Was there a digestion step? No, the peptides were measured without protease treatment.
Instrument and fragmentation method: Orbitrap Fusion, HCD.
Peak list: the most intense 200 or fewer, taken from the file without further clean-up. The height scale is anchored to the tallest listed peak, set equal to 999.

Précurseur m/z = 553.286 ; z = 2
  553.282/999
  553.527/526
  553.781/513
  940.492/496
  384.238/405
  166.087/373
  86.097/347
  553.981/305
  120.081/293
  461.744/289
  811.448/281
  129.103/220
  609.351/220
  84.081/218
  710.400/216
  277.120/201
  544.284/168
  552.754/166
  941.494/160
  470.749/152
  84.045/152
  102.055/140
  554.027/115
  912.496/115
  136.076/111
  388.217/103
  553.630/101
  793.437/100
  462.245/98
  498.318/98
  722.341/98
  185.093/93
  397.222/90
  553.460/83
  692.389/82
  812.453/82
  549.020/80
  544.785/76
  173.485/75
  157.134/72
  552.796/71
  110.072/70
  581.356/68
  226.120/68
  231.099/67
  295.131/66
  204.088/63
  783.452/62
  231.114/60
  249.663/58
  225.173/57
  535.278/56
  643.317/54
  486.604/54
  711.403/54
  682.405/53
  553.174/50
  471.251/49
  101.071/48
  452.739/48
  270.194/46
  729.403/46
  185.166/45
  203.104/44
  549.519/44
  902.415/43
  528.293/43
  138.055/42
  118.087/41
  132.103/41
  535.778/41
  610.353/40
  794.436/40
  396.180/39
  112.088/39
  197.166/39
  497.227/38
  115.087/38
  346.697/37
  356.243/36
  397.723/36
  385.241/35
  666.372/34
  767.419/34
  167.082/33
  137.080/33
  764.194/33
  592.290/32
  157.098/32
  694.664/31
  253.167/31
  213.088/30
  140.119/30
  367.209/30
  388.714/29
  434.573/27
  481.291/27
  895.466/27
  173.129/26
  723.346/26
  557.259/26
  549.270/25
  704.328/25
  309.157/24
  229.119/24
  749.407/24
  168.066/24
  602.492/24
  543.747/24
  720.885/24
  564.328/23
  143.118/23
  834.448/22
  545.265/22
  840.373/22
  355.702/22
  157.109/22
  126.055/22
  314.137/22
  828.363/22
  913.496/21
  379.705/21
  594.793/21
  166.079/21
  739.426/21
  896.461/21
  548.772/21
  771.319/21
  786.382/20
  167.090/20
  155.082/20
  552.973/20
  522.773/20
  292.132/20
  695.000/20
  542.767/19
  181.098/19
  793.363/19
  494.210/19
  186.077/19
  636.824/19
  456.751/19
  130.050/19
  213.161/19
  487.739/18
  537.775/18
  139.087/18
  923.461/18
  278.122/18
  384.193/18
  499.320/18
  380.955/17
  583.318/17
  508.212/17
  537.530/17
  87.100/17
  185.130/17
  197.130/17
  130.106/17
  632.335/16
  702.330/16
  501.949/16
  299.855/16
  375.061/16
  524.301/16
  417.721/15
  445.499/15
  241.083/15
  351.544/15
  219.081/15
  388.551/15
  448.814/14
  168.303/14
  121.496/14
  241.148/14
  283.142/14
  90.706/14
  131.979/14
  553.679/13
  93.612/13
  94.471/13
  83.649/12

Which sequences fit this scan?
  RINPQTTEF (confidence 99%)

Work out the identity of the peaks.
* 166.087 = y1
* 295.131 = y2
* 396.180 = y3
* 497.227 = y4
* 722.341 = y6
* 270.194 = b2
* 384.238 = b3
* 481.291 = b4
* 241.148 = b4++
* 609.351 = b5
* 710.400 = b6
* 355.702 = b6++
* 811.448 = b7
* 940.492 = b8
* 470.749 = b8++
* 277.120 = y2-H2O
* 704.328 = y6-H2O
* 253.167 = b2-NH3
* 367.209 = b3-NH3
* 692.389 = b6-H2O
* 346.697 = b6-H2O++
* 793.437 = b7-H2O
* 397.222 = b7-H2O++
* 923.461 = b8-NH3
* 461.744 = b8-H2O++
* 356.243 = a3
* 581.356 = a5
* 682.405 = a6
* 783.452 = a7
* 912.496 = a8
* 544.284 = precursor-H2O++
* 185.093 = int(TT-H2O)
* 203.104 = int(TT)
* 213.088 = int(TE-H2O)
* 226.120 = int(PQ)
* 231.099 = int(TE)
* 557.259 = int(PQTTE)
* 84.045 = immonium E-H2O
* 86.097 = immonium L/I
* 101.071 = immonium Q
* 102.055 = immonium E
* 112.088 = immonium R-NH3
* 120.081 = immonium F
* 87.100 = immonium L/I M+1
* 167.090 = y1 M+1
* 278.122 = y2-H2O M+1
* 385.241 = b3 M+1
* 397.723 = b7-H2O++ M+1
* 462.245 = b8-H2O++ M+1
* 471.251 = b8++ M+1
* 544.785 = precursor-H2O++ M+1
* 610.353 = b5 M+1
* 711.403 = b6 M+1
* 723.346 = y6 M+1
* 794.436 = b7-H2O M+1
* 812.453 = b7 M+1
* 913.496 = a8 M+1
* 941.494 = b8 M+1

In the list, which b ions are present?
b2, b3, b4, b5, b6, b7 and b8.

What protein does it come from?
Lariat debranching enzyme (DBR1, Q9UK59), residues 362 to 370.